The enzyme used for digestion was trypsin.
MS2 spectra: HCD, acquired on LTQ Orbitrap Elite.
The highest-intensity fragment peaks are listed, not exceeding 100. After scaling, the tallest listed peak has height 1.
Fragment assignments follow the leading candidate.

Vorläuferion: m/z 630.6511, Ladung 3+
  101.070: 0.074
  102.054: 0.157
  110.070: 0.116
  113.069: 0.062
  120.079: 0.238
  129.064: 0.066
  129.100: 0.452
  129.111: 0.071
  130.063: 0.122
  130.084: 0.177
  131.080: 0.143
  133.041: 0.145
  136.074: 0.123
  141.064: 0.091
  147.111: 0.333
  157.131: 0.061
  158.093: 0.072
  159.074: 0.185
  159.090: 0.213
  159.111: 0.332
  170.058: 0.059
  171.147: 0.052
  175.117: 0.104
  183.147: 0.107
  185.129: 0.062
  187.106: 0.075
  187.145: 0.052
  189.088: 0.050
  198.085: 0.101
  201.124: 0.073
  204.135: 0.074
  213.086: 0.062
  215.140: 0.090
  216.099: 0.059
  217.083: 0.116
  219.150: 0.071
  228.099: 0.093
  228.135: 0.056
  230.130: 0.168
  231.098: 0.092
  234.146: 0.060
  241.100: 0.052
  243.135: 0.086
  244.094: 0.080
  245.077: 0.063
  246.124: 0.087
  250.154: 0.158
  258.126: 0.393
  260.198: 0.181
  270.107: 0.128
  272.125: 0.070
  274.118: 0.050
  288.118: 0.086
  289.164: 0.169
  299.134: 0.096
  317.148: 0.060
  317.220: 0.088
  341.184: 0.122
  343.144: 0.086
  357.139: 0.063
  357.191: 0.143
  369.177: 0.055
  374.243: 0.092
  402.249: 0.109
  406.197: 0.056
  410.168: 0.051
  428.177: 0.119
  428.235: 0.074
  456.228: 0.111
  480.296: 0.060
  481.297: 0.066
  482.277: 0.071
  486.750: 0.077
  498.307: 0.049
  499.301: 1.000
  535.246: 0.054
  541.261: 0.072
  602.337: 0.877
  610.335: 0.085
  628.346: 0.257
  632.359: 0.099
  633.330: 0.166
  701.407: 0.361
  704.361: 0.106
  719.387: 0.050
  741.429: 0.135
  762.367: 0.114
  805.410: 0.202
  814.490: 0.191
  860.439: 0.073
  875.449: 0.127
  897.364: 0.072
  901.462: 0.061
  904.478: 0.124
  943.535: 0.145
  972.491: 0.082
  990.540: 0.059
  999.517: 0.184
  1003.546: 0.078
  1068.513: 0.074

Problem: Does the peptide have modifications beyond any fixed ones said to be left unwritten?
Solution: Yep: carbamidomethylation on C10.

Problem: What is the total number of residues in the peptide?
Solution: It has 17 residues.

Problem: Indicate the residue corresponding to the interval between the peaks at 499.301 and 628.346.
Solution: For a gap of 129.045, the match is glutamate (E), with residue mass 129.043.

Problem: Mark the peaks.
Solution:
y1	175.12
y3	289.16
y4	402.25
y5	499.30
y5^2	250.15
y6	628.35
y7	741.43
y8	901.46
b8	860.44
y1-NH3	158.09
y5-NH3	482.28
y6-H2O	610.34

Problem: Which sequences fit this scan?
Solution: {"VKDTSTLDEC(+57.02)LEPLGGR": "almost certain"}

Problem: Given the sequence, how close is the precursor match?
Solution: Calculation gives m/z 630.6473, hence an error of +6.0 ppm.

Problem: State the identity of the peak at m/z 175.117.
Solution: m/z 175.117 represents y1, namely the last residue (R), charge 1+.

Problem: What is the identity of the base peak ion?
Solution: m/z: 499.301 | Ion: y5 | Description: the last 5 residues (PLGGR), charge 1+